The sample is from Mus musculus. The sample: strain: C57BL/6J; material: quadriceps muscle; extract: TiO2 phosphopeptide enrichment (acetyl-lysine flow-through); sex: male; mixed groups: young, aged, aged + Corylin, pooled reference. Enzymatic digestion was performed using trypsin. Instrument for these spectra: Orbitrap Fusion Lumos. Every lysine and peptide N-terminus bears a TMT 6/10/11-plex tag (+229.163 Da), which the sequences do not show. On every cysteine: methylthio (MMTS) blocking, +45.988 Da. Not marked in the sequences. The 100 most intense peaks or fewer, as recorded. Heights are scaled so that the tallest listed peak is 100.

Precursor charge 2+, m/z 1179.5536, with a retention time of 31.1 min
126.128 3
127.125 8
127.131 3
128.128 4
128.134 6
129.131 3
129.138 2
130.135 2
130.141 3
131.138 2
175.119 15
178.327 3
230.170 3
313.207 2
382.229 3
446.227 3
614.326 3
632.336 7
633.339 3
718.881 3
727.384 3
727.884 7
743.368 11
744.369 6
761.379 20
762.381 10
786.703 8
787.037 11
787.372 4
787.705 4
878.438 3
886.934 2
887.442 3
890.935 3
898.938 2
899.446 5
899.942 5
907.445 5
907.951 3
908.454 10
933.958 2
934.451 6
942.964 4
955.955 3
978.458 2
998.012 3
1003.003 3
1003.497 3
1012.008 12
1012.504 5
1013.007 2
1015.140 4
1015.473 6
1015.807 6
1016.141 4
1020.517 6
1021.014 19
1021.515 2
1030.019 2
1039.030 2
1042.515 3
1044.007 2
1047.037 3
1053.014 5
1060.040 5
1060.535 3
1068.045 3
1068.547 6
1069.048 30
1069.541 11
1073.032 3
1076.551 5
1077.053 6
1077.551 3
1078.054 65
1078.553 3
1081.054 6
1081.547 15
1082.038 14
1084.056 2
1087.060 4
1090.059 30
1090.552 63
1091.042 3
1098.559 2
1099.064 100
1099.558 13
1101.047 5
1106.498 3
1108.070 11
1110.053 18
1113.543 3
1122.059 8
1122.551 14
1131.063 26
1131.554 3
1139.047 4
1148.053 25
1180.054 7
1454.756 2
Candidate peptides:
- M(ox)S(ph)PGRRLEETDESQLER: good
PTMs: oxidation on M1 and phosphorylation on S2 | Elemental formula: C89[13C]4H158N28[15N]O38PS | Theoretical neutral mass: 2357.0885 Da | Precursor error: +1.7 ppm | Cleavages seen: 4 of 16 | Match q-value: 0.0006 | Protein's organism: Mus musculus | Stretches of unproven order: M1-E8, E9-D11, S13-E16
Marked peaks:
| m/z | ion |
|---|---|
| 126.13 | tag reporter |
| 127.13 | tag reporter |
| 127.13 | tag reporter |
| 128.13 | tag reporter |
| 128.13 | tag reporter |
| 129.13 | tag reporter |
| 129.14 | tag reporter |
| 130.14 | tag reporter |
| 130.14 | tag reporter |
| 131.14 | tag reporter |
| 175.12 | y(1) |
| 230.17 | cleaved tag |
| 446.23 | b(2)-H3PO4 |
| 614.33 | y(5)-H2O |
| 632.34 | y(5) |
| 633.34 | y(5) 13C |
| 743.37 | y(6)-H2O |
| 744.37 | y(6)-H2O 13C |
| 761.38 | y(6) |
| 762.38 | y(6) 13C |
| 899.45 | y(15)-NH3 2+ |
| 899.94 | y(15)-NH3 2+ 13C |
| 1106.50 | y(9) |